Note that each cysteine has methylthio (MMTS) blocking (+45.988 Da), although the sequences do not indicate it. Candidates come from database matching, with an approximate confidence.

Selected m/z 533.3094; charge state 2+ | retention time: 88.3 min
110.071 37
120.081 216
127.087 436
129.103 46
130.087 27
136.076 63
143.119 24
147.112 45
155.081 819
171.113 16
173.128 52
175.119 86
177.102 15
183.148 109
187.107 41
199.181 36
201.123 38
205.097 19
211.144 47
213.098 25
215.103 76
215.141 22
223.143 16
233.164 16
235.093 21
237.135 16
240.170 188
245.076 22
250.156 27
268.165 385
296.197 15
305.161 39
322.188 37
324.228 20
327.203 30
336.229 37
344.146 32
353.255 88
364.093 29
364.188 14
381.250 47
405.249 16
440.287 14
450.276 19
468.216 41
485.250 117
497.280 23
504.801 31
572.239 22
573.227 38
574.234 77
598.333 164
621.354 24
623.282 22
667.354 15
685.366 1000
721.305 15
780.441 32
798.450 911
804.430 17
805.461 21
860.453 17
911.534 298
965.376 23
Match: GPILSIYFR (0.99)
Molecular formula: C52H80N12O12
Monoisotopic mass: 1064.6019 Da
Matched intensity: 83%
Bond coverage: 8 of 8
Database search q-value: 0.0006
From protein: Glyoxalase domain containing 5 (Glod5, D3Z9B0)
Species: Rattus norvegicus
Fragment ions:
685.366: y5
798.450: y6
155.081: b2
127.087: a2
268.165: b3
911.534: y7
120.081: imm(F)
240.170: a3
598.333: y4
485.250: y3
183.148: internal PI-CO
353.255: a4
175.119: y1
136.076: imm(Y)
173.128: internal LS-CO
211.144: internal PI
381.250: b4
305.161: y2-NH3
201.123: internal LS
322.188: y2
780.441: y6-H2O
504.801: y8++
250.156: b3-H2O
324.228: internal PIL
667.354: y5-H2O
364.188: internal SIY

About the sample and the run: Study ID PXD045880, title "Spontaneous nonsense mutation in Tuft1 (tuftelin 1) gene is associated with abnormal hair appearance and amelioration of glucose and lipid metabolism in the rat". Derived from Rattus norvegicus. Sample conditions: strain: BXH6 recombinant inbred; material: liver; genotype: wild type. Digestion was done with trypsin. Mass spectrometer Orbitrap Exploris 480, fragmentation HCD.